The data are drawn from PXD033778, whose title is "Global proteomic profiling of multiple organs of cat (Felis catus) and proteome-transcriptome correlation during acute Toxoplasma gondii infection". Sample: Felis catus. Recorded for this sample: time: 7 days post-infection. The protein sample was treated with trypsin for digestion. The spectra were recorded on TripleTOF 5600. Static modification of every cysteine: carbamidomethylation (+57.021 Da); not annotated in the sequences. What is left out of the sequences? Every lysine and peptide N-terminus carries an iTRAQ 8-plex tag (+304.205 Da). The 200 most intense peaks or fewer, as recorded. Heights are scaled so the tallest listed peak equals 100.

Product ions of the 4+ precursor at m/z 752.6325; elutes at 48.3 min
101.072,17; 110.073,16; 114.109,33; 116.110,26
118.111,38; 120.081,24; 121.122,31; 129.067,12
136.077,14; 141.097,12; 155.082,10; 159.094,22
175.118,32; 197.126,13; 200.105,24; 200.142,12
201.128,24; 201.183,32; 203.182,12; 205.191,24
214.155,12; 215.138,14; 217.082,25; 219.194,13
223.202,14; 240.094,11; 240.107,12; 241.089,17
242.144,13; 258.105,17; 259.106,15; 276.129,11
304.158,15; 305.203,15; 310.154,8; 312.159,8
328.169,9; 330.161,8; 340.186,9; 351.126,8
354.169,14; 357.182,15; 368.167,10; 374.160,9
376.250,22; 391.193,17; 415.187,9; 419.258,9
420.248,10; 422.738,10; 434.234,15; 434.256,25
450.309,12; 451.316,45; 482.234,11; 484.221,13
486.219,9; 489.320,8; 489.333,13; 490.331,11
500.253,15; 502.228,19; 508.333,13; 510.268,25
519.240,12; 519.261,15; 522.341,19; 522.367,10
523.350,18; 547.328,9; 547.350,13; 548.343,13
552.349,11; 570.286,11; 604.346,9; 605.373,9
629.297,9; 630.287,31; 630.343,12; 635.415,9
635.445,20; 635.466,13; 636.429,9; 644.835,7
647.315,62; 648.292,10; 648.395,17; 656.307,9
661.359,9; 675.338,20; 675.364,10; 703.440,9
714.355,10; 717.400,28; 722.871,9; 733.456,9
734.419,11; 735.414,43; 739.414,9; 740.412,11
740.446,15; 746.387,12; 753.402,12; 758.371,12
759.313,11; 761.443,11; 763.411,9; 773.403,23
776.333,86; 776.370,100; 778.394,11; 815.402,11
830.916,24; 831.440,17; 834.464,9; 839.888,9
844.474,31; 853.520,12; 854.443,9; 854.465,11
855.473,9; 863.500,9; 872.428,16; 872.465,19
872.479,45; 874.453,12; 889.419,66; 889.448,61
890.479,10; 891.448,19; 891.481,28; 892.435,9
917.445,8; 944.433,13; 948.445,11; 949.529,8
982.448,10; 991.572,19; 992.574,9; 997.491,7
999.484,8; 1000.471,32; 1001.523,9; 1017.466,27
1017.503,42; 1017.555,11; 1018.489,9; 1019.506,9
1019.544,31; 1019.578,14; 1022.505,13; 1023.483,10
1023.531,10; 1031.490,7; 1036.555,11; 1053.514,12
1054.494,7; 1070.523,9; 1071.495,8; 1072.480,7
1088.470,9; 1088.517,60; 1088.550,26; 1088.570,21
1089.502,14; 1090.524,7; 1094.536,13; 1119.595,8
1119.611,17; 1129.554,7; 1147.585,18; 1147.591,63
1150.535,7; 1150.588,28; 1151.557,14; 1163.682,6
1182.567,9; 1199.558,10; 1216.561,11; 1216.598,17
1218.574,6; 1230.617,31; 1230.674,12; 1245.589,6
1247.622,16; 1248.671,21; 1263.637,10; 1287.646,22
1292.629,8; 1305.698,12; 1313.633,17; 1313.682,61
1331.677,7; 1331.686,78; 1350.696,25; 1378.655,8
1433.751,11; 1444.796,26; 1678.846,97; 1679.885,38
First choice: EITSHFQTTLTDIQAQIEQQSER
Confidence in the match: 99%
Calculated mass: 3006.5201 Da
Mass error: -6.4 ppm
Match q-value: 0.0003
Species: Felis catus
Precursor neutral mass: 3006.501 Da
Order not fixed by the main ion series: I2-T3, L10-D12, I17-E18
Annotated peaks: 101.072 imm. Q | 110.073 imm. H | 114.109 reporter ion | 116.110 reporter ion | 118.111 reporter ion | 121.122 reporter ion | 175.118 y1 | 200.105 internal QA | 215.138 internal IT | 217.082 internal TD | 304.158 y2 | 374.160 y3-NH3 | 391.193 y3 | 434.256 b1 | 500.253 y8-H2O++ | 502.228 y4-NH3 | 510.268 b6++ | 519.261 y4 | 629.297 y5-H2O | 630.287 y5-NH3 | 647.315 y5 | 648.395 b3 | 675.364 b9++ | 714.355 y12-NH3++ | 717.400 b4-H2O | 735.414 b4 | 758.371 y19+++ | 759.313 y6-NH3 | 773.403 b11-H2O++ | 830.916 b12-H2O++ | 854.465 b5-H2O | 855.473 b5-H2O isotope | 872.428 y7-NH3 | 872.479 b5 | 889.448 y7 | 999.484 y8-H2O | 1000.471 y8-NH3 | 1001.523 b6-H2O | 1017.503 y8 | 1019.544 b6 | 1070.523 y9-H2O | 1071.495 y9-NH3 | 1088.517 y9 | 1119.611 a7 | 1147.591 b7 | 1199.558 y10-NH3 | 1216.598 y10 | 1248.671 b8 | 1287.646 y22++ | 1331.686 b9-H2O | 1444.796 b10-H2O | 1678.846 b12